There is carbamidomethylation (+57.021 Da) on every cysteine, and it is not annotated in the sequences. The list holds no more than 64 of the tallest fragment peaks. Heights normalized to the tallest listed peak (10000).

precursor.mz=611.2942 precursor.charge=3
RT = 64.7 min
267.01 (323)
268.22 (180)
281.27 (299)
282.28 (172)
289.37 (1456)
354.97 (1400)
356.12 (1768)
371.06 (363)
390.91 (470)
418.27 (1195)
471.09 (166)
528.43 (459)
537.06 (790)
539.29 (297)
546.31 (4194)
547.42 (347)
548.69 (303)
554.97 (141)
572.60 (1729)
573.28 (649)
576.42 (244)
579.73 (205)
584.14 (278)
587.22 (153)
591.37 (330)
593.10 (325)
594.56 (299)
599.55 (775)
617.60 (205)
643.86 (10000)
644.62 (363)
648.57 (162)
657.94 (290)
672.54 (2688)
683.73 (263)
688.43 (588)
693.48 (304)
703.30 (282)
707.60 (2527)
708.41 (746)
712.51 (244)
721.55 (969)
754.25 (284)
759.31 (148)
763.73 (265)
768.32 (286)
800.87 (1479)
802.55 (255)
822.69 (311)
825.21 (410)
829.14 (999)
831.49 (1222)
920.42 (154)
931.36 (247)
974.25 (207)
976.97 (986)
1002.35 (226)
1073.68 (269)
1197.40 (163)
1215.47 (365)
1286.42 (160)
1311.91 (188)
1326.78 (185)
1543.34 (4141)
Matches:
* GIGYGPGGGSGAAAAAAGAEGGR: near certain, 99%
Modifications: none
Theoretical neutral mass: 1830.8609 Da
Explained intensity: 58%
Cleavages seen: 13 of 22
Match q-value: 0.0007
Protein: Major ampullate spidroin 3B variant 1 (MaSp3B1, A0A8X6QY90)
Organism: Nephila pilipes
Observed mass: 1830.861 Da
Order not fixed by the main ion series: G1-I2, G3-Y4, G5-A12
Peak assignments:
267.01 (323) "?"
268.22 (180) "?"
281.27 (299) "?"
282.28 (172) "?"
289.37 (1456) "y(3)"
354.97 (1400) "?"
356.12 (1768) "?"
371.06 (363) "?"
390.91 (470) "?"
418.27 (1195) "y(4)"
471.09 (166) "?"
528.43 (459) "?"
537.06 (790) "?"
539.29 (297) "?"
546.31 (4194) "y(6)"
547.42 (347) "y(6) M+1"
548.69 (303) "?"
554.97 (141) "?"
572.60 (1729) "b(15)^2"
573.28 (649) "?"
576.42 (244) "?"
579.73 (205) "?"
584.14 (278) "?"
587.22 (153) "?"
591.37 (330) "?"
593.10 (325) "?"
594.56 (299) "?"
599.55 (775) "?"
617.60 (205) "?"
643.86 (10000) "b(17)^2"
644.62 (363) "?"
648.57 (162) "?"
657.94 (290) "?"
672.54 (2688) "b(18)^2"
683.73 (263) "?"
688.43 (588) "?"
693.48 (304) "?"
703.30 (282) "?"
707.60 (2527) "b(19)^2"
708.41 (746) "?"
712.51 (244) "y(19)-H2O^2"
721.55 (969) "y(19)^2"
754.25 (284) "?"
759.31 (148) "?"
763.73 (265) "?"
768.32 (286) "?"
800.87 (1479) "b(21)^2"
802.55 (255) "?"
822.69 (311) "?"
825.21 (410) "?"
829.14 (999) "b(22)^2"
831.49 (1222) "y(21)^2"
920.42 (154) "?"
931.36 (247) "b(12)"
974.25 (207) "?"
976.97 (986) "?"
1002.35 (226) "b(13)"
1073.68 (269) "b(14)"
1197.40 (163) "?"
1215.47 (365) "b(16)"
1286.42 (160) "?"
1311.91 (188) "?"
1326.78 (185) "?"
1543.34 (4141) "?"

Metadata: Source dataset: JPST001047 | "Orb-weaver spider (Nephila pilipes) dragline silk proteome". Sample species: Nephila pilipes. Protein cleavage by trypsin. Spectra from LTQ Orbitrap. Fragments were measured at unit resolution, so match them within 0.5 m/z.